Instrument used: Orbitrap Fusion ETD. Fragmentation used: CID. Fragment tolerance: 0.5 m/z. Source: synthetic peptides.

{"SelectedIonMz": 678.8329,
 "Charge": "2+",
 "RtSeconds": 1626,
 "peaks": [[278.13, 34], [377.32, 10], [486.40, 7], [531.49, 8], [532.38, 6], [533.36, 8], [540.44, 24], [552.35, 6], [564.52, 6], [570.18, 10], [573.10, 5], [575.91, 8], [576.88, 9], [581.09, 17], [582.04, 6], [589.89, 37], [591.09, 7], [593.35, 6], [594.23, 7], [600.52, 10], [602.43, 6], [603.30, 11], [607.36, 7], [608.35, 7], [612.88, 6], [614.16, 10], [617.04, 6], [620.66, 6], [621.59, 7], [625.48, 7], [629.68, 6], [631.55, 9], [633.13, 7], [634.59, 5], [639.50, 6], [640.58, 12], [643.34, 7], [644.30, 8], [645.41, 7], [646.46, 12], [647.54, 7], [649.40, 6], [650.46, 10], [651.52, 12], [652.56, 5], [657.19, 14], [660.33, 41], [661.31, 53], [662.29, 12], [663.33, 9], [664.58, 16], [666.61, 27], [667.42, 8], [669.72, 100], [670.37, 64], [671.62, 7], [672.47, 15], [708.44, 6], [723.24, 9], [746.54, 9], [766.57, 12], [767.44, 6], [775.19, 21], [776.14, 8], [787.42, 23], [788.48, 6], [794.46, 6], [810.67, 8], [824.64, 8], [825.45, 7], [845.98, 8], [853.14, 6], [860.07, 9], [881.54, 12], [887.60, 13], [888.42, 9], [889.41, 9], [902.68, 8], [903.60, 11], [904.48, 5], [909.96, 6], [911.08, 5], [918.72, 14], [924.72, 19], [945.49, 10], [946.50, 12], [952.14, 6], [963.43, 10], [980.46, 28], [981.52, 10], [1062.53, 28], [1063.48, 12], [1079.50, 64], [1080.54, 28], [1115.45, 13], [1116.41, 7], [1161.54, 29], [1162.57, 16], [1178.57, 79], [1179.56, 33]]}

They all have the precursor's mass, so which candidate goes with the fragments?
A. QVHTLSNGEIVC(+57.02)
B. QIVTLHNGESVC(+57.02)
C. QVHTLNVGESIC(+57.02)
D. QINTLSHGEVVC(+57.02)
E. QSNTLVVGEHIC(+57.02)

Selected: D, QINTLSHGEVVC(+57.02). b and y ion matches: 7 for A, 6 for B, 4 for C, 12 for D and 4 for E.

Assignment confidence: 0.99
Fragment assignments:
prec-H2O++: 669.72
b11+: 1178.57
b10+: 1079.50
b11++: 589.89
y2+: 278.13
b11+ isotope: 1179.56
b11-NH3+: 1161.54
b10+ isotope: 1080.54
b9+: 980.46
b10-NH3+: 1062.53
y7+: 787.42
b11-NH3+ isotope: 1162.57
b6+: 657.19
y10+: 1115.45
b10-NH3+ isotope: 1063.48
b9-NH3+: 963.43
b9+ isotope: 981.52
b5+: 570.18
y10+ isotope: 1116.41
y7+ isotope: 788.48
b5-H2O+: 552.35
b7+: 794.46